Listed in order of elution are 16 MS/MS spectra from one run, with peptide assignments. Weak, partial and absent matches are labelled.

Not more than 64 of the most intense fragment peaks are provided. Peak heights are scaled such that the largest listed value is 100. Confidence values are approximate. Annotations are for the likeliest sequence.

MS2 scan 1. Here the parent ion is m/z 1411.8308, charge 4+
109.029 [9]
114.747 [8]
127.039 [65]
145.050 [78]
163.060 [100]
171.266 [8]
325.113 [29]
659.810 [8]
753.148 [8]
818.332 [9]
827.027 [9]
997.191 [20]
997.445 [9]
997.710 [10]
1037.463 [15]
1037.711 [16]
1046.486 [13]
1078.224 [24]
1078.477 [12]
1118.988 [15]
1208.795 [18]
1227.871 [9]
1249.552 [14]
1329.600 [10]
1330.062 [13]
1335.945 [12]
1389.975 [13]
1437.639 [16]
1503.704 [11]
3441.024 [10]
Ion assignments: none
Potential peptides: unknown

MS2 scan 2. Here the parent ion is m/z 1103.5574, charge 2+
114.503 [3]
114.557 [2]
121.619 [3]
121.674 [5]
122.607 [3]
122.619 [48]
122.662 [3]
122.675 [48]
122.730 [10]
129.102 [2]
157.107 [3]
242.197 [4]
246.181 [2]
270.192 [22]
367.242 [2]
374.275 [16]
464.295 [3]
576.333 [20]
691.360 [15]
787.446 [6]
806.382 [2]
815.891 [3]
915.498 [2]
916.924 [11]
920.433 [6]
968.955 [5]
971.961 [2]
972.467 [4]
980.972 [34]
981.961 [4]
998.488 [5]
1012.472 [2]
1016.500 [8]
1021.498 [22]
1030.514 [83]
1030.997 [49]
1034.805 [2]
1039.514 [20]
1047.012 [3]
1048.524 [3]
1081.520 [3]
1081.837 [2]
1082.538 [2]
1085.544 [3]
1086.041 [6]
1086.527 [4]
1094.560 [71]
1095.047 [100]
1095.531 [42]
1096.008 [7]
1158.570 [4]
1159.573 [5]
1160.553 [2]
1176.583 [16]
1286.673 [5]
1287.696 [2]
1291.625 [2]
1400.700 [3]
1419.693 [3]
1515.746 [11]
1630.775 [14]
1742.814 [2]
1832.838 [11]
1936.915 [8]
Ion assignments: none
Potential peptides: no confident match

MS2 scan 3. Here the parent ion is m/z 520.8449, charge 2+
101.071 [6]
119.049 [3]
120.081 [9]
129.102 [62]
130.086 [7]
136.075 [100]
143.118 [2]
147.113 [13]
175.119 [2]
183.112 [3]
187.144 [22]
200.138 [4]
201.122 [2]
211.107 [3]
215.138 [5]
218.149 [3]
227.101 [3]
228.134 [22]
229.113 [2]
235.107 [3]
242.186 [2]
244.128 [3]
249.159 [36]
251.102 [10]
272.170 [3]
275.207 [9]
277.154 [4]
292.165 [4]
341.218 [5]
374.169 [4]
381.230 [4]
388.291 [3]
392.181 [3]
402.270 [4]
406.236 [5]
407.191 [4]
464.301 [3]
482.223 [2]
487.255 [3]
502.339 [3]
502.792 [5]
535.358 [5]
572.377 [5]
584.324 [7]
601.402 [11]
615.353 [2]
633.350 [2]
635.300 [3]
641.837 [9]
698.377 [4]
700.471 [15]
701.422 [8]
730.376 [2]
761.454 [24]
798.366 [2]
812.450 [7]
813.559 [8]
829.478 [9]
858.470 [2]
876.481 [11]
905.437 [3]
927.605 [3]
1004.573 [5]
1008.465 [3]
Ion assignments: y1 (147.11); y2 (275.21); y6 (700.47); y7 (813.56); y8 (927.61); y8^2 (464.30); b2 (228.13); b3 (341.22); y1-18 (129.10); y1-17 (130.09); b2-17 (211.11); a2 (200.14); Imm-Q (101.07)
Potential peptides:
#1 INIALLQKK	medium, 75%
#2 anything else	very low, 25%
Probable second peptide in the scan: YIDYKDPEFLKK/3 at m/z 520.28, with b2 (277.15); y3 (388.29); b3 (392.18); y4 (535.36); y6 (761.45); b6 (798.37); y7 (876.48); y8 (1004.57)

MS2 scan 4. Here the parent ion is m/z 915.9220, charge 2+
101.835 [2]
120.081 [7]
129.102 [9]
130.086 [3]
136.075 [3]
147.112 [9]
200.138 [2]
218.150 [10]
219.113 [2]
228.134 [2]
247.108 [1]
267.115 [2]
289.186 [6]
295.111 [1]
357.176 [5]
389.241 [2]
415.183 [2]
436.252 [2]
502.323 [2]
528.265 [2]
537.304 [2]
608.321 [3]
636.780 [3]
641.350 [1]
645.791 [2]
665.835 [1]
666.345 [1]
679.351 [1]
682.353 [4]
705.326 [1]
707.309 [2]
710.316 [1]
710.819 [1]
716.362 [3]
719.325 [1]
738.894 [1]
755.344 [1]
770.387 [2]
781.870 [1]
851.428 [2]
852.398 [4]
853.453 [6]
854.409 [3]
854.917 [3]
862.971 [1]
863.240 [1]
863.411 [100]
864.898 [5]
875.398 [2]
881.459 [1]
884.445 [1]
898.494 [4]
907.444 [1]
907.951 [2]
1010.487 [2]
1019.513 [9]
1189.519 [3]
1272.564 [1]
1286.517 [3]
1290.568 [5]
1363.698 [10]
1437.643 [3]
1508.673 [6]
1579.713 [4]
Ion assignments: none
Potential peptides: unidentified

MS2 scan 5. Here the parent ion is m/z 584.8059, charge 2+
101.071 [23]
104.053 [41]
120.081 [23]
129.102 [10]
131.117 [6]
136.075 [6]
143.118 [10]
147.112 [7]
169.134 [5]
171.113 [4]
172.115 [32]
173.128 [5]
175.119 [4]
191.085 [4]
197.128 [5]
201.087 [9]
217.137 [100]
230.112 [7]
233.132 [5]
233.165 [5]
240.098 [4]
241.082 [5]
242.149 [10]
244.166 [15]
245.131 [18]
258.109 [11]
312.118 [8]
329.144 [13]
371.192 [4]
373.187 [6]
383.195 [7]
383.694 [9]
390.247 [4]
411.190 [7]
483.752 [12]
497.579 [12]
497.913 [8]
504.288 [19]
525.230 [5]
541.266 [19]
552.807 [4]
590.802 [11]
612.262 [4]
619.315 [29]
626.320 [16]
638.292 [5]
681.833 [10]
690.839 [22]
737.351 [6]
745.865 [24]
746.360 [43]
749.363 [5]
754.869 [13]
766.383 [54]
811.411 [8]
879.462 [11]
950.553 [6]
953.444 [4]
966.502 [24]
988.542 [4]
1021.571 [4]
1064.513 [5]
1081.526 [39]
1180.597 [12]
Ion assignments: none
Potential peptides: no peptide assigned
Several fragments fit a peptide of similar m/z: MLQEAVDSLFDNSRK/3 at m/z 584.96, with y1 (147.11); b2 (245.13); y3 (390.25); y4 (504.29); y5 (619.32); y6 (766.38); y7 (879.46); y8 (966.50); y9 (1081.53); y10 (1180.60)

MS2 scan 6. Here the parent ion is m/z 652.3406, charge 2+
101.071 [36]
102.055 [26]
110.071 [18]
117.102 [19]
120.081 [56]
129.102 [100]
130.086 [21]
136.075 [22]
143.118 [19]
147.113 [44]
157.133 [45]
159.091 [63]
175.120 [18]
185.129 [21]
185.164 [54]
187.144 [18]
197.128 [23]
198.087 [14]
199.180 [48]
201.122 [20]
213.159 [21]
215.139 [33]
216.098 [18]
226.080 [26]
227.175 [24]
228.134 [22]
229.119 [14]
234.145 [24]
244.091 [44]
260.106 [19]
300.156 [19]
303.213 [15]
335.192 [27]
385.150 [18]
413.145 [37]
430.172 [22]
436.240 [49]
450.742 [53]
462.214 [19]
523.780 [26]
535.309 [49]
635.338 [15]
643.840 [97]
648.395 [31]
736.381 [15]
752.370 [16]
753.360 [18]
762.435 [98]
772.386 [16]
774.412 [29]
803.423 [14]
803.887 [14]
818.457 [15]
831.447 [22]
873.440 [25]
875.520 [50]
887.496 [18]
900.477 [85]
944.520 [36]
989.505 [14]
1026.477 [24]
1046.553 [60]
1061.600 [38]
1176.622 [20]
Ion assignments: none
Potential peptides: none found
Several fragments fit a peptide of similar m/z: QDWLNIVTTSK/2 at m/z 652.85, with y1 (147.11); y2 (234.15); b2 (244.09); y3 (335.19); b3 (430.17); y4 (436.24); y5 (535.31); y6 (648.40); y7 (762.44); y8 (875.52); y9 (1061.60); y10 (1176.62)

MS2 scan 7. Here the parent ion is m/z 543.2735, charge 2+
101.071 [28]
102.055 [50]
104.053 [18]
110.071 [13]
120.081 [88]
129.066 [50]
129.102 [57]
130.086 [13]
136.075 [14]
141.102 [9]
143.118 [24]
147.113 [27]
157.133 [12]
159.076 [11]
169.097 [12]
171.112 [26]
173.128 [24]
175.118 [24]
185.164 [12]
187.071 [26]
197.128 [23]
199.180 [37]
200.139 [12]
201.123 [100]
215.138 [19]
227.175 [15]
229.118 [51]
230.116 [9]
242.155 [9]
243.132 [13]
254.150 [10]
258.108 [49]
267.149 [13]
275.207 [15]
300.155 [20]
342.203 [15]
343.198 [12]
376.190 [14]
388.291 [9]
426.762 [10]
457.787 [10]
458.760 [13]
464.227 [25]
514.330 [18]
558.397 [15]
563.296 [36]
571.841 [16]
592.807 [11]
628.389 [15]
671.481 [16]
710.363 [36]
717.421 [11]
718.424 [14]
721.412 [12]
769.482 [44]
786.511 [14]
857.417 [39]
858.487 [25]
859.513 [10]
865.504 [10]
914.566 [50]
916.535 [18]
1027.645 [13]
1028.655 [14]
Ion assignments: y1 (175.12); y4 (464.23); y5 (563.30); y6 (710.36); b2 (229.12); b3 (376.19); a2 (201.12); Imm-M (104.05); Imm-F (120.08)
Potential peptides:
#1 DIFFVSMAR	fairly high, 85%
#2 anything else	very low, 15%
Bonds covered: 5 of 8
Residues the ladder does not order: D1-I2, S6-A8
Probable second peptide in the scan: AGEIIDLGADLGIIKK/3 at m/z 542.65, with b2 (129.07); y1 (147.11); b3 (258.11); y2 (275.21); y3 (388.29); y5 (558.40); y6 (671.48); y7 (786.51); y9 (914.57); y10 (1027.65)

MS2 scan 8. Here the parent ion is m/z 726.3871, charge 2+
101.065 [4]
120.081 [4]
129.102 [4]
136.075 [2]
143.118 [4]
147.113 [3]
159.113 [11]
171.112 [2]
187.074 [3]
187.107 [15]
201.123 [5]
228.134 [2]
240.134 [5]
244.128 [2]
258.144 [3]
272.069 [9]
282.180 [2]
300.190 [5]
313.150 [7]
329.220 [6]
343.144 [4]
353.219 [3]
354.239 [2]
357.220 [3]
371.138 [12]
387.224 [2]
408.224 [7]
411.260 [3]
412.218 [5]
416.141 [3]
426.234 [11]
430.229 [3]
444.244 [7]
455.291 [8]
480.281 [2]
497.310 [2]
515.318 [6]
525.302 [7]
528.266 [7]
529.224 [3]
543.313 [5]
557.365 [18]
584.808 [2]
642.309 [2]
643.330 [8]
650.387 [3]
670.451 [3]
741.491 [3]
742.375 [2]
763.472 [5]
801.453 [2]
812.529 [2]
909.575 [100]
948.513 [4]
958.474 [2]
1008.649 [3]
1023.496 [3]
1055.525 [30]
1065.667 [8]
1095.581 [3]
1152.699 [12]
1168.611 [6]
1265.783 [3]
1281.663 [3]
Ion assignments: y1 (147.11); y11 (1281.66); b2 (171.11); b3 (228.13); y1-18 (129.10); y2-17 (244.13); y4-17 (444.24); a2 (143.12); Imm-Y (136.08)
Potential peptides:
#1 GIGERLAYMSLNK	low, 50%
#2 GLGEFFEQIGGAVK	very low, 10%
#3 anything else	low, 40%
The evidence is split between these peptides.
Probable second peptide in the scan: SVLSGVPAALPSLIK/2 at m/z 726.44, with b2 (187.11); b3 (300.19); b4 (387.22); b6 (543.31); y5 (557.37); y6 (670.45); y9 (909.58); y10 (1008.65); y11 (1065.67); y12 (1152.70); y13 (1265.78)

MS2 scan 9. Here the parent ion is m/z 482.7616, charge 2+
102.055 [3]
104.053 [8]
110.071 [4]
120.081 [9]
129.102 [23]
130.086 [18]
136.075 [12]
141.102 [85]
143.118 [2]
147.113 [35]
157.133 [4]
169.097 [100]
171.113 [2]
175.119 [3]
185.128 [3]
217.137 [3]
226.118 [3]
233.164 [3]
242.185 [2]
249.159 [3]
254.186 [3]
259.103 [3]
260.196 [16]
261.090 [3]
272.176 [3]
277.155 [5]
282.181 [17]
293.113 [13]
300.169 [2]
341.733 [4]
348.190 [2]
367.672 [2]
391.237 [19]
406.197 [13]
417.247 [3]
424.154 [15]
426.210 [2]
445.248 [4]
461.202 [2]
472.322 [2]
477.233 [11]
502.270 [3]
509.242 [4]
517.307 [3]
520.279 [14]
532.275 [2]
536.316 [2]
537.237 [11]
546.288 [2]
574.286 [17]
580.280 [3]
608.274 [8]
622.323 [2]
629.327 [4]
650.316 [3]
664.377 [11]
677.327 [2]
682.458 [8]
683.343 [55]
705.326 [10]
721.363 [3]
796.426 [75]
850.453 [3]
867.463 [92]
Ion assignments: y1 (147.11); y3 (391.24); y4 (520.28); y7^2 (417.25); b4 (445.25); b5 (574.29); b6 (721.36); y1-18 (129.10); y1-17 (130.09); y4-18 (502.27); a2 (217.14); Imm-E (102.06); Imm-M (104.05); Imm-F (120.08)
Potential peptides:
#1 MISLEFPK	low, 55%
#2 PAIMEYLK	very low, 20%
#3 anything else	very low, 25%
The evidence is split between these peptides.

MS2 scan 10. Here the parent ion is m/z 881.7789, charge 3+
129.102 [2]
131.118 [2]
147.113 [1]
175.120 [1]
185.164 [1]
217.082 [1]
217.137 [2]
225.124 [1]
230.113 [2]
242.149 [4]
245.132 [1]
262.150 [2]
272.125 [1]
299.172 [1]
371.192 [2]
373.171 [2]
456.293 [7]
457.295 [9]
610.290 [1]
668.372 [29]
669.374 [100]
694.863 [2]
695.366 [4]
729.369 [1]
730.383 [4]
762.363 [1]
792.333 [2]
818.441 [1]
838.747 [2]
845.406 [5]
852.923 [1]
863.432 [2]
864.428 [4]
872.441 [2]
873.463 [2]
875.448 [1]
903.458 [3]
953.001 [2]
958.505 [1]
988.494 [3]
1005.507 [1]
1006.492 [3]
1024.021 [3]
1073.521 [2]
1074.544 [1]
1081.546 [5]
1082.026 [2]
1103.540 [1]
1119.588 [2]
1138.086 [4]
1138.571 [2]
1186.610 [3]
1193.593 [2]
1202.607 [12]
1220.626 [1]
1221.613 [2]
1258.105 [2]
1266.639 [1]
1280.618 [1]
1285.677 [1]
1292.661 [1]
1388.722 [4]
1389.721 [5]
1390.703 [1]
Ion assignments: y1 (175.12); y7 (730.38); y8 (845.41); y9 (958.51); y10 (1073.52); y11 (1186.61); y12 (1285.68); b7 (792.33); b13^2 (729.37)
Potential peptides:
#1 GMNKETMPVLEQVLDIDPTNTAAR	fairly high, 90%
Bonds covered: 8 of 23
Residues the ladder does not order: G1-M7, P8-Q12, P18-A23

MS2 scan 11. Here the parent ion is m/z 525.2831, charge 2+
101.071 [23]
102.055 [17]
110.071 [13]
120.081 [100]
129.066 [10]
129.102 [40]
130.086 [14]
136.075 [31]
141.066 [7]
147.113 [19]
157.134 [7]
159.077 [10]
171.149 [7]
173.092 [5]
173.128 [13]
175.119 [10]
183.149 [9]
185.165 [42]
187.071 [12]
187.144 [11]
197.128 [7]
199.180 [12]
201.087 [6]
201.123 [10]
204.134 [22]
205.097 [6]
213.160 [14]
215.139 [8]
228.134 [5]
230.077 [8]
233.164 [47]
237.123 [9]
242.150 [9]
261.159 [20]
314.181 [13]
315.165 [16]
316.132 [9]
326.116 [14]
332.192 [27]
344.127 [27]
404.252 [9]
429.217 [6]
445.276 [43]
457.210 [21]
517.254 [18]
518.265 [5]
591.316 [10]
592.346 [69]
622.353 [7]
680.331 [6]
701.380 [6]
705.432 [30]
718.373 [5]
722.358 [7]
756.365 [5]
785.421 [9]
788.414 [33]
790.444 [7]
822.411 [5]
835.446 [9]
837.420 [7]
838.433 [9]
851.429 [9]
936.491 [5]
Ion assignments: none
Potential peptides: unknown

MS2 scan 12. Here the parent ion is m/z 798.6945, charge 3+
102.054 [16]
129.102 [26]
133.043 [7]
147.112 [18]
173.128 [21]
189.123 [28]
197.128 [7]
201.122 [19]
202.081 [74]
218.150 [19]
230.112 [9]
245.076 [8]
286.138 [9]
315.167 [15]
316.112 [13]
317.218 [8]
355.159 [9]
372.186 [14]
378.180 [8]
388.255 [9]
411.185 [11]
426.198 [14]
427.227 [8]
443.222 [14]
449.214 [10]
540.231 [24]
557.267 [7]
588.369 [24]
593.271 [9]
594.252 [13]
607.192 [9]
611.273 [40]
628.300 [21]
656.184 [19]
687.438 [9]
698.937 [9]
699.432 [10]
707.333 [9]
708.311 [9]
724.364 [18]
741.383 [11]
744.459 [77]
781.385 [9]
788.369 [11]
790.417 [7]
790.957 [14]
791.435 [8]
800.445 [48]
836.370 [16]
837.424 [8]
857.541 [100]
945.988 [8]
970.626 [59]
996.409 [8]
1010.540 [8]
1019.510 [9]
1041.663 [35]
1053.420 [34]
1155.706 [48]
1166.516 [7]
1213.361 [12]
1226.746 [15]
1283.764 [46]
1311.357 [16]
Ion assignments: none
Potential peptides: none found
Several fragments fit a peptide of similar m/z: SNLGANAILGVSLAVAK/2 at m/z 799.47, with y1 (147.11); b2 (202.08); y2 (218.15); b3 (315.17); y3 (317.22); b4 (372.19); y4 (388.26); b5 (443.22); b6 (557.27); y6 (588.37); y7 (687.44); y8 (744.46); y9 (857.54); y10 (970.63); y11 (1041.66); y12 (1155.71); y13 (1226.75); y14 (1283.76)

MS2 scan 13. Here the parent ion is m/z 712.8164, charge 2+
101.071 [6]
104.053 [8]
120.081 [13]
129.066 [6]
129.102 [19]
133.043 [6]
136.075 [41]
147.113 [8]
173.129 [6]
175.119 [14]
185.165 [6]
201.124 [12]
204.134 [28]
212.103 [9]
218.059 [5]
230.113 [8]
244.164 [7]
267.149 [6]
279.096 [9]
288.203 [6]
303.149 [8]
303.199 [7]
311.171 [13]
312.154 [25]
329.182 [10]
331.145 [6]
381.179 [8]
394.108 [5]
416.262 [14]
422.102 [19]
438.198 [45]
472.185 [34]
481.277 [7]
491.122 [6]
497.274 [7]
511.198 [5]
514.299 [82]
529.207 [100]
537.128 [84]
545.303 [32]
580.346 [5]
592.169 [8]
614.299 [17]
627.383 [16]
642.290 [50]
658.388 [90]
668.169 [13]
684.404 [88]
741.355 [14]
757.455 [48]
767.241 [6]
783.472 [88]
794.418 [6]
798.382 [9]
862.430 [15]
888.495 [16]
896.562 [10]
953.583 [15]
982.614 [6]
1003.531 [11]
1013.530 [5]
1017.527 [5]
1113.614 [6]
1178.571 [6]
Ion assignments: none
Potential peptides: no peptide assigned

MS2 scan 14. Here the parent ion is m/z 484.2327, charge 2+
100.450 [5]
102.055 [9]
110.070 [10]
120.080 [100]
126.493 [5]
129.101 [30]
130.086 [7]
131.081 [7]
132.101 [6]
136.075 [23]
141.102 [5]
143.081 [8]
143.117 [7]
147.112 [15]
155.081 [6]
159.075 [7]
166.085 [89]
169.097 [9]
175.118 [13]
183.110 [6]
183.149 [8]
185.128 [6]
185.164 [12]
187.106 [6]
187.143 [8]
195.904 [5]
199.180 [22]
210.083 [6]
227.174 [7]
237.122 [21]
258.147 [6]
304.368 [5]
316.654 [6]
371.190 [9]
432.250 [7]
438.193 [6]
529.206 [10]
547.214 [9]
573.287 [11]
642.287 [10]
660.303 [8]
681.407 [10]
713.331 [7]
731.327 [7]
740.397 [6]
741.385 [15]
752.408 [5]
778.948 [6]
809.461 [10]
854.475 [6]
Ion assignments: none
Potential peptides: not identified

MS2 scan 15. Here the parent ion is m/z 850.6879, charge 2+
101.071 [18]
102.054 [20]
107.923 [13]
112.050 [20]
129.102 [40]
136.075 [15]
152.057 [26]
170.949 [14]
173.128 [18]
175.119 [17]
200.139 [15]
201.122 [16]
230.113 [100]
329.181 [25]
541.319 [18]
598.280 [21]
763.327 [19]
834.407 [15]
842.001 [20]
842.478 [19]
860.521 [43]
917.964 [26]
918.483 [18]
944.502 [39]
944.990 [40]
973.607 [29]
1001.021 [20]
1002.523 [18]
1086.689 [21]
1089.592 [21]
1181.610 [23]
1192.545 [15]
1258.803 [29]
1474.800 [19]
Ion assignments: none
Potential peptides: no confident match

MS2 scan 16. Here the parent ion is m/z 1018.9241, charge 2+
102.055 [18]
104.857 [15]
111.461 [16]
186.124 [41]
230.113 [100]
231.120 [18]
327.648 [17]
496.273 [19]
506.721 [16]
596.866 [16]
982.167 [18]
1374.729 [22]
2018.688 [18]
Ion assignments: b5-64 (496.27); Imm-E (102.06)
Potential peptides:
#1 TPTM[+15.9949]LC[+57.0215]SESAM[+15.9949]NDFC[+57.0215]LK	low, 60%
#2 anything else	low, 40%

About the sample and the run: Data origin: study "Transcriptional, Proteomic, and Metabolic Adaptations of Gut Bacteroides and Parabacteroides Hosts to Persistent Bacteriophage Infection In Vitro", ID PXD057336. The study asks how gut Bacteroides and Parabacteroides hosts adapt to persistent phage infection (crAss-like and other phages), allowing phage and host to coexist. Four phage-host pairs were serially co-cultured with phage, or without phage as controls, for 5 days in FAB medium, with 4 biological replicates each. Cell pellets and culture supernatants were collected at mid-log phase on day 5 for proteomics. The peptides come from proteins digested with trypsin. The measurements used Orbitrap Exploris 480 as the mass spectrometer and HCD for fragmentation.